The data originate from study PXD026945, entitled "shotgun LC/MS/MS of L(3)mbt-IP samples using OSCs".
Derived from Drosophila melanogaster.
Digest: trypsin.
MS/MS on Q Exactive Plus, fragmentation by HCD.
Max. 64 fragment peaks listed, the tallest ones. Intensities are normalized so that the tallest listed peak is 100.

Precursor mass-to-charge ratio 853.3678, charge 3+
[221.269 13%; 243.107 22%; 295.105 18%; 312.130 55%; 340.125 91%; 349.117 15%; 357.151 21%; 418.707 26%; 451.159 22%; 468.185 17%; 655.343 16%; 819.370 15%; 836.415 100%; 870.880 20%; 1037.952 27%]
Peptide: AGGGNQGNYGGNNQGFNN[+0.9840]GGNNRRY 45%
Neutral mass: 2557.082 Da
Identified fragments: 243.107 b4; 340.125 b5-17; 357.151 b5; 418.707 y7^2; 468.185 b6-17; 819.370 y7-17; 836.415 y7